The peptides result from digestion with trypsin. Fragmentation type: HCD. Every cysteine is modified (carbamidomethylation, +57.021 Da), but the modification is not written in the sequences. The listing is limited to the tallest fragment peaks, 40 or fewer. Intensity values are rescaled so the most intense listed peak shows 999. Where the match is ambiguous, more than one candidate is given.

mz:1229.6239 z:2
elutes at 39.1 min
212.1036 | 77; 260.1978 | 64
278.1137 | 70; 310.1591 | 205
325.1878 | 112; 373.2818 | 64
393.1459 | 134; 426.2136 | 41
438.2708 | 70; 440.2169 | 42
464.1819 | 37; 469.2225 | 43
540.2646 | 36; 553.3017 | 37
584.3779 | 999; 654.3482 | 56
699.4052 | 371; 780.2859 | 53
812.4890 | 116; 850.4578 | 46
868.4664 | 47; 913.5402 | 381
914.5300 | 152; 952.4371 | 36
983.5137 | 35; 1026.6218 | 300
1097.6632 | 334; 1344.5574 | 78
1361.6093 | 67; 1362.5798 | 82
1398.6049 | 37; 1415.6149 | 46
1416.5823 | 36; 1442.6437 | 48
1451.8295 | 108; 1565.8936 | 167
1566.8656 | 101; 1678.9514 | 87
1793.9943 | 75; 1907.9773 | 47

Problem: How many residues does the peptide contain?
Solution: 20 residues.

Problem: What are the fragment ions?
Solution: 260.1978: y2 +LK, 373.2818: y3 +L, 584.3779: y5 +PN, 699.4052: y6 +D, 812.4890: y7 +I, 913.5402: y8 +T, 1026.6218: y9 +L, 1097.6632: y10 +A, 1451.8295: y11 +K[Biotin], 1565.8936: y12 +N, 1678.9514: y13 +L, 1793.9943: y14 +D, 278.1137: b2 +YN, 393.1459: b3 +D, 464.1819: b4 +A, 780.2859: b7 +SND, 1344.5574: b10-NH3, 1415.6149: b11-NH3, 212.1036: internal PN, 325.1878: internal PNL, 438.2708: internal PNLL, 440.2169: internal IDPN, 469.2225: internal NK[Biotin], 540.2646: internal NK[Biotin]A

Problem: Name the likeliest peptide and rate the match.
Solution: YNDASNDLNK[Biotin]ALTIDPNLLK (prob. 90%)

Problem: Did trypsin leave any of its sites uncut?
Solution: It has none.